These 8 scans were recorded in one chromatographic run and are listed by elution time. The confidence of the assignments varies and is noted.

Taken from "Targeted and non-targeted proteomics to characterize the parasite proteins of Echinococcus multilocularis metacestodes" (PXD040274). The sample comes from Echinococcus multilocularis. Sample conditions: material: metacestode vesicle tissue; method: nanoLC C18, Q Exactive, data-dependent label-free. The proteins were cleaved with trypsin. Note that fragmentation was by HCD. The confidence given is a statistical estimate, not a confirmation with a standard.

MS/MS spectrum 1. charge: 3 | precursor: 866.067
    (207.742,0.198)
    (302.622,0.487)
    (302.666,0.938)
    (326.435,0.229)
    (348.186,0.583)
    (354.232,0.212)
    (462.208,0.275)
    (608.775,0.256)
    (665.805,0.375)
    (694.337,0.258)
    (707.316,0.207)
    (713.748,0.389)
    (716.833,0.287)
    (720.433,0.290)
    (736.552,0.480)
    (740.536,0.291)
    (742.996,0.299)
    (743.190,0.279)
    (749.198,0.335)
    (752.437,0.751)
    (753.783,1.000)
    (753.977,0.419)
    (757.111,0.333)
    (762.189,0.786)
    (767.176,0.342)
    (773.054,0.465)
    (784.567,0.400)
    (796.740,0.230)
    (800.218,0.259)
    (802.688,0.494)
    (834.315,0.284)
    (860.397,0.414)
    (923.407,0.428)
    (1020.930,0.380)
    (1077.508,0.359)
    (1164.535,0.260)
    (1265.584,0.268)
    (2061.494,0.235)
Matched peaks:
ion	m/z
y4	348.186
b10++	462.208
b13++	608.775
b14++	665.805
b7	694.337
b15-H2O++	707.316
b10	923.407
y13	1077.508
y14	1164.535
y15	1265.584
First choice: RGGATNHGGDVGHNTSSAGATGGEVGGSK with an M+1 precursor, 0.90
Calculated monoisotopic mass: 2594.1818 Da; Intensity explained: 22%; Protein match: Vang protein 1 (EmuJ_000237300, A0A087W1E9); Position in protein: 465-493; Residues the ladder does not order: R1-H7, G8-D10, V11-H13, S17-V25, G26-K29

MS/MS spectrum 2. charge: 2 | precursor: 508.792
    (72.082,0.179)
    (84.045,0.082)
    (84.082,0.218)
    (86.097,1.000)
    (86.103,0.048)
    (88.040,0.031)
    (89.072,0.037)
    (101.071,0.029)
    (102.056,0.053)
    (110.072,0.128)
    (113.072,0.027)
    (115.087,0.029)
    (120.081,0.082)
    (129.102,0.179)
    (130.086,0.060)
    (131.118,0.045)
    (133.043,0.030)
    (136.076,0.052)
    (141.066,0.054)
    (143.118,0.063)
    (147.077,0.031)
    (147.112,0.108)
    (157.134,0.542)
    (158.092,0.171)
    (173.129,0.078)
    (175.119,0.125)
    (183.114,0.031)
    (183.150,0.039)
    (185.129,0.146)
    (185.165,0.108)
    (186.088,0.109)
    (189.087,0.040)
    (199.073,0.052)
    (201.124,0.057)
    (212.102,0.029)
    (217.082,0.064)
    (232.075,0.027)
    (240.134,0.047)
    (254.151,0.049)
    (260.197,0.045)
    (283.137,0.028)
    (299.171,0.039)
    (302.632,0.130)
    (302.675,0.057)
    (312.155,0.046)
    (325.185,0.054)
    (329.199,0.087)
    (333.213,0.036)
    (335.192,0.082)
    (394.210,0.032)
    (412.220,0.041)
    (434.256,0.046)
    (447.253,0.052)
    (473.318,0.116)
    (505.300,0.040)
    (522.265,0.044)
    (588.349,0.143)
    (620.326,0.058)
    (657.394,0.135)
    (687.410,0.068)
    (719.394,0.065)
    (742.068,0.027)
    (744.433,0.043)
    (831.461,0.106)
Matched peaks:
ion	m/z
V immonium	72.082
K-NH3 immonium	84.082
L/I immonium	86.097
y1-H2O	129.102
y1-NH3	130.086
y1	147.112
a2	157.134
int. LS-CO	173.129
int. LS-H2O	183.114
b2	185.129
int. LS	201.124
b3-H2O	254.151
int. PIN	325.185
y6++	329.199
y3	333.213
int. SPIN	412.220
y4	447.253
y6	657.394
y7	744.433
y8	831.461
First choice: ALSSPINSVK with an M+1 precursor, 0.99
Calculated monoisotopic mass: 1014.5710 Da; Intensity explained: 54%; Protein match: poly(ADP-ribose) glycohydrolase (EmuJ_000459600, A0A068Y597); Position in protein: 126-135; Residues the ladder does not order: A1-L2, P5-I6, S8-V9

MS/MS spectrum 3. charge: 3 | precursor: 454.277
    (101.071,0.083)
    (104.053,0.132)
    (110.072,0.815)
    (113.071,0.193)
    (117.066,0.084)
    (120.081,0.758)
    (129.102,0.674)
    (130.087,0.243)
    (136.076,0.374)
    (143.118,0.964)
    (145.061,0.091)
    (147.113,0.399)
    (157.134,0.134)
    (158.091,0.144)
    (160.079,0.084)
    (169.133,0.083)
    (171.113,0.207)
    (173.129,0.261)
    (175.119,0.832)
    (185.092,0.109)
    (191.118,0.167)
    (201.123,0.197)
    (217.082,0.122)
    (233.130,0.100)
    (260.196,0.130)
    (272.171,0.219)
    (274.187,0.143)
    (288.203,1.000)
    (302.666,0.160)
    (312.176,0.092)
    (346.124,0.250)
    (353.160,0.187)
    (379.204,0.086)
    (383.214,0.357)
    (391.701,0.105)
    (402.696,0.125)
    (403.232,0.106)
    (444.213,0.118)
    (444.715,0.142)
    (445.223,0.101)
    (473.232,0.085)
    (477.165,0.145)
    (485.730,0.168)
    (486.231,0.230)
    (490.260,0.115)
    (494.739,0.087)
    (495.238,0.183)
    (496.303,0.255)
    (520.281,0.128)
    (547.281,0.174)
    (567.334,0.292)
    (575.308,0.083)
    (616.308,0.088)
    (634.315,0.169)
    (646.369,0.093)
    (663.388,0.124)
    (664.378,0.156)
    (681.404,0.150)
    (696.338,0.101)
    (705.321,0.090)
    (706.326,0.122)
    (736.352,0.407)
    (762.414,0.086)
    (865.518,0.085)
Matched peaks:
ion	m/z
a1	101.071
H immonium	110.072
y1-NH3	158.091
y1	175.119
b3-NH3++	191.118
y2	312.176
y3	383.214
y4	496.303
y5	567.334
b6-H2O	663.388
b6-NH3	664.378
b6	681.404
b8	865.518
First choice: QIRPVSLAIAHR, 0.99
Calculated monoisotopic mass: 1359.8099 Da; Intensity explained: 25%; Protein match: Malic enzyme (A0A068Y2R7); Position in protein: 519-530; Cleavage: one end was not made by the enzyme; Residues the ladder does not order: Q1-S6

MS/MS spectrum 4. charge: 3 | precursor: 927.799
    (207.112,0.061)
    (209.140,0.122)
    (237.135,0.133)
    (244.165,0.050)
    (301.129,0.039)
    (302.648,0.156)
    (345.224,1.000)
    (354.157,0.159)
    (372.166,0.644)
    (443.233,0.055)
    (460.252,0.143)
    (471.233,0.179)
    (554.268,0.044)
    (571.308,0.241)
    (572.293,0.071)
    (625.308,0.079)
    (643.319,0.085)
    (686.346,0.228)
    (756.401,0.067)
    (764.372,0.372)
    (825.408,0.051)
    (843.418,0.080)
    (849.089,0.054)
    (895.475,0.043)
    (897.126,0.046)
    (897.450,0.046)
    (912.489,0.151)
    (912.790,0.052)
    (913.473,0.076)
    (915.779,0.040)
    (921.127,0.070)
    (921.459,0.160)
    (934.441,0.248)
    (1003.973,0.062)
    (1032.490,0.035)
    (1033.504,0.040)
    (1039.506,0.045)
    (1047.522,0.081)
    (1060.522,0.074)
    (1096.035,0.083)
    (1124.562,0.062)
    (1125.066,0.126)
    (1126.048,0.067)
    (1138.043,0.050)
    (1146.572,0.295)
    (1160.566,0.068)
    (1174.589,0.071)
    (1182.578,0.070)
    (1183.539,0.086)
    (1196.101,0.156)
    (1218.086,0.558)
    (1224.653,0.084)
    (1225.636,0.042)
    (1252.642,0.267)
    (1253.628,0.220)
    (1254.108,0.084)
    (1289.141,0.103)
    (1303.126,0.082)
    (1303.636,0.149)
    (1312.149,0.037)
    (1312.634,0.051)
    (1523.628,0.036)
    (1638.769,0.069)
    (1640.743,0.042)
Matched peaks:
ion	m/z
a2	207.112
int. HV-CO	209.140
int. HV	237.135
int. YH	301.129
y3	345.224
b3-H2O	354.157
b3	372.166
y4	460.252
b4	471.233
b5-H2O	554.268
y9++	571.308
b6-H2O	625.308
b6	643.319
y6	686.346
b7	756.401
y12++	764.372
y22+++	849.089
b8-NH3	895.475
p-H2O+++	921.127
p-NH3+++	921.459
y16++	934.441
y17-NH3++	1003.973
b18++	1047.522
y18-NH3++	1060.522
y20-NH3++	1146.572
b20++	1160.566
y21-NH3++	1196.101
b21++	1218.086
a12	1224.653
b12	1252.642
y10-NH3	1253.628
b23++	1303.126
b23++ 13C	1303.636
b15	1638.769
First choice: AYHVTAIRPGGEPC[Carbamidomethyl]EWLRPEDAVR with an M+2 precursor, 0.99
Calculated monoisotopic mass: 2778.3660 Da; Intensity explained: 76%; Protein match: Expressed conserved protein (EmuJ_000573000, A0A068Y567); Position in protein: 2948-2971; Residues the ladder does not order: A1-Y2, T5-A6, P9-E12, P13-E15, W16-R18, P19-E20, A22-V23

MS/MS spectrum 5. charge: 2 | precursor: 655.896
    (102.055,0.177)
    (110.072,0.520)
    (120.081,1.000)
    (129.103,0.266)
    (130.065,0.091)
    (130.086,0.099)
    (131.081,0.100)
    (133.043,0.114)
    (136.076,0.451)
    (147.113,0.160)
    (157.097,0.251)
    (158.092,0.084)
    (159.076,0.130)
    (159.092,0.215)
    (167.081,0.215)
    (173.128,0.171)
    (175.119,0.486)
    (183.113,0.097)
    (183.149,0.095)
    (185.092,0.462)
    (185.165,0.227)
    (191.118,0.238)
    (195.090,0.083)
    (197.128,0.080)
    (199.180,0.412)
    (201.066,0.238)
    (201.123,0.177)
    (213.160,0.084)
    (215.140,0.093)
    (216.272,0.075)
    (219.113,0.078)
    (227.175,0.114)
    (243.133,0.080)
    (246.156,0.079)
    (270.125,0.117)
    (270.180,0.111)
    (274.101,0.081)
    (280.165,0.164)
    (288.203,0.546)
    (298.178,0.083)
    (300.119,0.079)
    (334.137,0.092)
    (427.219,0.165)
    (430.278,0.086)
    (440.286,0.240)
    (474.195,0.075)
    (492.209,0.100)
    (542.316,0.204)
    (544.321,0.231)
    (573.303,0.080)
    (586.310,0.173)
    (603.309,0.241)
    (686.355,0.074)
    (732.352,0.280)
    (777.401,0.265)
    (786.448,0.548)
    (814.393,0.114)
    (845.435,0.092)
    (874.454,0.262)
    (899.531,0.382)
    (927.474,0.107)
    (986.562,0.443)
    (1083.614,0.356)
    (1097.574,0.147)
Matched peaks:
ion	m/z
E immonium	102.055
y1-NH3	158.092
y1	175.119
a2	199.180
b2	227.175
int. LPS-H2O	280.165
int. LPS	298.178
int. PSIE	427.219
y4	430.278
y10++	542.316
y5	544.321
y7	786.448
y8	899.531
y9	986.562
y10	1083.614
First choice: LLPSIEINGVVR with an M+1 precursor, 0.99
Calculated monoisotopic mass: 1308.7765 Da; Intensity explained: 30%; Protein match: DNA directed RNA polymerases I and III subunit (EmuJ_000860800, A0A068Y929); Position in protein: 230-241; Residues the ladder does not order: E6-I7, G9-V11

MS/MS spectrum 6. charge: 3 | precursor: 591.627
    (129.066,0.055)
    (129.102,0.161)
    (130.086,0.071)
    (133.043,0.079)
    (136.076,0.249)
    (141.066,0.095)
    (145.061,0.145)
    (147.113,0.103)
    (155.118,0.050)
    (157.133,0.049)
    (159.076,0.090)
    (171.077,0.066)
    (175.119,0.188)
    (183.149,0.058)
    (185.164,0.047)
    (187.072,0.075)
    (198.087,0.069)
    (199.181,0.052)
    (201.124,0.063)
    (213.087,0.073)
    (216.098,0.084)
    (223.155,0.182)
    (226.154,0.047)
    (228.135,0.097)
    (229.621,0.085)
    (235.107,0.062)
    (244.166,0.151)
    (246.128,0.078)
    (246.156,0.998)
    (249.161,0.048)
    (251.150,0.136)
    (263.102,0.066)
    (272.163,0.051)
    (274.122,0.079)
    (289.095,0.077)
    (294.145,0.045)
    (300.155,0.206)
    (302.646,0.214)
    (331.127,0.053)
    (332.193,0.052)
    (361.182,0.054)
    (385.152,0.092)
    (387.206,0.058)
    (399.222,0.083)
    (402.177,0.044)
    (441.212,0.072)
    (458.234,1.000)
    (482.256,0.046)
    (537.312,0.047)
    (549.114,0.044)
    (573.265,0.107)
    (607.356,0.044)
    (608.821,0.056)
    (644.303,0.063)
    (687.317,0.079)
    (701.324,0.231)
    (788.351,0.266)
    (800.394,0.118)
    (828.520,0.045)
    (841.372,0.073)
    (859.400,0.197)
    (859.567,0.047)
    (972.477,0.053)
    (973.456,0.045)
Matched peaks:
ion	m/z
int. GA	129.066
C(cam) immonium	133.043
int. SG	145.061
a2	159.076
y1	175.119
b2	187.072
int. ASG-H2O	198.087
int. DP	213.087
int. ASG	216.098
int. VQ	228.135
y4++	229.621
int. C[Carbamidomethyl]L-CO	246.128
y2	246.156
a3	272.163
int. C[Carbamidomethyl]L	274.122
int. QC[Carbamidomethyl]	289.095
b3	300.155
int. SGAD	331.127
y3	361.182
int. C[Carbamidomethyl]LL	387.206
b4	399.222
int. QC[Carbamidomethyl]L	402.177
y4-NH3	441.212
y4	458.234
y5	573.265
y6	644.303
b6	687.317
y7	701.324
y8	788.351
b7	800.394
y9-H2O	841.372
y9	859.400
y10	972.477
First choice: ADIVQC[Carbamidomethyl]LLASGADPDAR with an M+1 precursor, 0.99
Calculated monoisotopic mass: 1770.8570 Da; Intensity explained: 67%; Protein match: Ankyrin (A0A068Y9K1); Position in protein: 523-539; Residues the ladder does not order: A1-D2, Q5-C6

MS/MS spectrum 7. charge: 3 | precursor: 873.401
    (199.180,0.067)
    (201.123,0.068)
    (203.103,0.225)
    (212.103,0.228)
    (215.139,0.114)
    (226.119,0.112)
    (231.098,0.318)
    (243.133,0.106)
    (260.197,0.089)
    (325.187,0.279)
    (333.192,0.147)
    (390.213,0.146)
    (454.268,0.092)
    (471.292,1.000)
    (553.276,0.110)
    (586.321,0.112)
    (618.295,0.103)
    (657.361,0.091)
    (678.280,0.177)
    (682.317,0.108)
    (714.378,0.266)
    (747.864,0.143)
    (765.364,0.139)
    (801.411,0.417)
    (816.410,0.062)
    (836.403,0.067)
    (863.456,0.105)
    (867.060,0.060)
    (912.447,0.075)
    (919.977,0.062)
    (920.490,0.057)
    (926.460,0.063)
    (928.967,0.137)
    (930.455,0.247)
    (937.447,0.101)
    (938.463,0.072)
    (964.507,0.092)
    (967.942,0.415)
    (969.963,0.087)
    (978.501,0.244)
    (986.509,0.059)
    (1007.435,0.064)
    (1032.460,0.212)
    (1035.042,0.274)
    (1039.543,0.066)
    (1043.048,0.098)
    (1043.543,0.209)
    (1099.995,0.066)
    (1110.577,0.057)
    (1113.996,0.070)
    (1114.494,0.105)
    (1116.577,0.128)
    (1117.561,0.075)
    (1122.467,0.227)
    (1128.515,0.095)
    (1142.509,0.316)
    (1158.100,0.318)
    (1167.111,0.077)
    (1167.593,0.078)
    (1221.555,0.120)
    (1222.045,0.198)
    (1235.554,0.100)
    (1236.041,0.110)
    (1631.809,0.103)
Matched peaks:
ion	m/z
y2	333.192
y3	390.213
y4	553.276
y10-NH3++	618.295
b5	678.280
y5	682.317
y12++	747.864
p-NH3+++	867.060
b16++	967.942
y16++	969.963
b8	1007.435
b17++	1032.460
b18++	1113.996
b18++ 13C	1114.494
b9	1122.467
b19++	1142.509
b10	1235.554
First choice: YNREDSLEDLERELGDEYGWK with an M+2 precursor, 0.90
Calculated monoisotopic mass: 2615.1776 Da; Intensity explained: 26%; Protein match: Transmembrane 9 superfamily member (EmuJ_000042800, A0A087VWY3); Position in protein: 198-218; Residues the ladder does not order: Y1-D5, S6-E8, E11-D16, W20-K21

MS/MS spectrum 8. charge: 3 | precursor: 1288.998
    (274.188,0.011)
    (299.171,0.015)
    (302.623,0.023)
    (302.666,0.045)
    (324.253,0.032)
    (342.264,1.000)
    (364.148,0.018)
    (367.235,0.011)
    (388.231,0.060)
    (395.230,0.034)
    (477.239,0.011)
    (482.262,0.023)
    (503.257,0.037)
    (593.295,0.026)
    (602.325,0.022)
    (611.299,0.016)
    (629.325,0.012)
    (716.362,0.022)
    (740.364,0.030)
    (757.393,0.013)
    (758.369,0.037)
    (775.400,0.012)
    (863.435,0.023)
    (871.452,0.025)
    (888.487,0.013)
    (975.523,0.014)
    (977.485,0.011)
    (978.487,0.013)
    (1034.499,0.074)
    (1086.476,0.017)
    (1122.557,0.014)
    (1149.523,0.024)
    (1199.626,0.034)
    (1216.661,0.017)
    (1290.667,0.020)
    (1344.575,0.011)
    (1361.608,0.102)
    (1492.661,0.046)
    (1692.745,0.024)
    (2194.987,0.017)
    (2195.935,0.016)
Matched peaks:
ion	m/z
b3	299.171
b4-NH3	395.230
b5-NH3	482.262
b6-NH3	611.299
b7-H2O	757.393
b7-NH3	758.369
b7	775.400
b8-NH3	871.452
b8	888.487
b9	975.523
b11-NH3	1199.626
b11	1216.661
First choice: QLGLSEFLSQLIASAC[Carbamidomethyl]ISIMPDDGNFNVDNVRVLK with an M+1 precursor, 0.55